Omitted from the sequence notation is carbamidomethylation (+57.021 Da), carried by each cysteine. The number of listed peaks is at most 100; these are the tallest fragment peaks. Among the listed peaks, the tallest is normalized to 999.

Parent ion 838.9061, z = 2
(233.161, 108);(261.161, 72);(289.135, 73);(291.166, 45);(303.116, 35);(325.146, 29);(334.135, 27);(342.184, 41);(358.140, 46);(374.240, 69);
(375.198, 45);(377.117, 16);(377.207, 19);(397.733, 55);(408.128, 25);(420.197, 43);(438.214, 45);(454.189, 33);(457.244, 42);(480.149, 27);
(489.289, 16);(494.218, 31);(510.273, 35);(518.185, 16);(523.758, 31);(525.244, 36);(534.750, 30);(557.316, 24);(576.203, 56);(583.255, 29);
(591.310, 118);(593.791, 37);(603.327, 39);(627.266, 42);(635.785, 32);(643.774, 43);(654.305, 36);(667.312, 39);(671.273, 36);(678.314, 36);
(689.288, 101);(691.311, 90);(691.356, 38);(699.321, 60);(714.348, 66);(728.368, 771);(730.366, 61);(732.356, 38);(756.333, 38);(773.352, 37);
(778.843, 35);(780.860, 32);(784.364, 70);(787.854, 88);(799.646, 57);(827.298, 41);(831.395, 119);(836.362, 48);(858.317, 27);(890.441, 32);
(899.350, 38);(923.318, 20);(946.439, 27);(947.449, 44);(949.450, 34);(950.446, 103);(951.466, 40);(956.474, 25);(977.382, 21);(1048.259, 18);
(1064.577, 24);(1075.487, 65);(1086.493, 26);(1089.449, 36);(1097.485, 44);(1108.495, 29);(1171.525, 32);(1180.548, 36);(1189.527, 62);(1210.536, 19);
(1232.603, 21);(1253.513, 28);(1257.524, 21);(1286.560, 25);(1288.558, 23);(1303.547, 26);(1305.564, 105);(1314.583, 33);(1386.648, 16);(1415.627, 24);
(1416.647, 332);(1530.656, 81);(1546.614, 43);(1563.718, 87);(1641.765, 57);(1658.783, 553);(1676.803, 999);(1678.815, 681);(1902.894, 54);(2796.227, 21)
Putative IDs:
  IFINNEW[+31.9898]HNSVSGK: 90%
Monoisotopic mass: 1675.7954 Da
Matched intensity: 43%
Backbone bonds with an ion: 9 of 13
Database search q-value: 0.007
From protein: Aldehyde dehydrogenase 1A1 (Aldh1a1, P24549)
Location: 23-36
Protein's organism: Mus musculus
Observed mass: 1675.798 Da
Peak identities:
1676.80,precursor
728.37,y7
1416.65,y12
591.31,y6
233.16,a2
1563.72,y13
261.16,b2
374.24,b3
714.35,b6-NH3
1075.49,y9
1189.53,y10
576.20,int NNEW[+31.9898]
291.17,y3
643.77,y11-NH3++
773.35,y13-H2O++
949.45,b7
635.79,b10-NH3++
1171.53,y10-H2O
534.75,b8-H2O++
946.44,y8
1303.55,y11
1086.49,b8
1286.56,y11-NH3
1386.65,b11

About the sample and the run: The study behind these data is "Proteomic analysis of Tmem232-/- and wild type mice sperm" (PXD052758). Biological source: Mus musculus. The digesting enzyme was trypsin. These spectra were measured on timsTOF Pro. Peaks come from MaxQuant's processed lists, in which most multiply charged fragments are given as 1+.